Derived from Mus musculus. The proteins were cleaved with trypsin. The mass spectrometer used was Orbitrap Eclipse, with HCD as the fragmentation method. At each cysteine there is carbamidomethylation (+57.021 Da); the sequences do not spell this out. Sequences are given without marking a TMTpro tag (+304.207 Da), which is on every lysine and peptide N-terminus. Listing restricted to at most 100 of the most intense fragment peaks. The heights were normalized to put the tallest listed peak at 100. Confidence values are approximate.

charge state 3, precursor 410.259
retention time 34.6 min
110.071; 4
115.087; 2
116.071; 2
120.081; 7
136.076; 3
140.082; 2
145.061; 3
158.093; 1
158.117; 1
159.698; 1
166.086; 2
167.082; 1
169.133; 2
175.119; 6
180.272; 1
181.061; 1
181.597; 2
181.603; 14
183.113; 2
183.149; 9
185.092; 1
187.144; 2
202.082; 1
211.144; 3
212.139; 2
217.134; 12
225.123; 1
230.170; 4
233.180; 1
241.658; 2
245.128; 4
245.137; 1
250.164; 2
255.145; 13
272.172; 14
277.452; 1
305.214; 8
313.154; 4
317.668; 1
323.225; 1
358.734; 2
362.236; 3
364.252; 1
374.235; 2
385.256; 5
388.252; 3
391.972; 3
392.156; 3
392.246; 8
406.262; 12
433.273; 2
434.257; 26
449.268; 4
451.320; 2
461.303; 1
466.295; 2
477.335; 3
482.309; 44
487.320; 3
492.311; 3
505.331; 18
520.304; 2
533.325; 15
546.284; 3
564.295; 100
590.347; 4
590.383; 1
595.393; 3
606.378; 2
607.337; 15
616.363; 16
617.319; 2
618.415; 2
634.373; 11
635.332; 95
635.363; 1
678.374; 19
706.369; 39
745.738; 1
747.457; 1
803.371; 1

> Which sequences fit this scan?
EVTLPLPR
Certainty: firm, 99%
Could also be: none close

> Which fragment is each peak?
| m/z | ion |
|---|---|
| 158.093 | y1-NH3 |
| 175.119 | y1 |
| 241.658 | y4++ |
| 255.145 | y2-NH3 |
| 272.172 | y2 |
| 305.214 | intact tag |
| 385.256 | y3 |
| 406.262 | a1 |
| 434.257 | b1 |
| 482.309 | y4 |
| 505.331 | a2 |
| 533.325 | b2 |
| 595.393 | y5 |
| 606.378 | a3 |
| 616.363 | b3-H2O |
| 634.373 | b3 |
| 747.457 | b4 |